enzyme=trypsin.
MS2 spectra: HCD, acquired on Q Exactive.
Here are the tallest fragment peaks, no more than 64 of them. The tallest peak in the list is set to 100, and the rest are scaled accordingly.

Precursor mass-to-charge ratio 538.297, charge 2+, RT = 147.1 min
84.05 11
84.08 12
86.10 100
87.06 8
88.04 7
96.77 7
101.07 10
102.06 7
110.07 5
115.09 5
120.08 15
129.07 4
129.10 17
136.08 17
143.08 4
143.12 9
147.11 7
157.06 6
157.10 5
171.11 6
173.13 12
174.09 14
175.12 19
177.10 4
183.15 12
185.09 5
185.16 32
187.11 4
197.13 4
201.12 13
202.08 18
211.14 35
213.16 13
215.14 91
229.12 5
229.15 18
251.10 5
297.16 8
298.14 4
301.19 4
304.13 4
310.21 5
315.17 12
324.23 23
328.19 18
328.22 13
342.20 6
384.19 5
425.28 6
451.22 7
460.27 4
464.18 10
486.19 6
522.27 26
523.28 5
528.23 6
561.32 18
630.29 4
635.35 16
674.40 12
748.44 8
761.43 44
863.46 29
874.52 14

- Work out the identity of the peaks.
  175.12 y1, 460.27 y3, 561.32 y4, 674.40 y5, 761.43 y6, 874.52 y7, 202.08 b2, 315.17 b3, 297.16 b3-H2O, 298.14 b3-NH3, 384.19 b4-H2O, 87.06 a1, 174.09 a2, 86.10 L/I immonium

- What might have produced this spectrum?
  {"NSLSITWVR": "very strong"}

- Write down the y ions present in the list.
  y1, y3, y4, y5, y6 and y7.

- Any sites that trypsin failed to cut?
  Missed cleavages: none.

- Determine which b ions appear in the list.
  b2 and b3.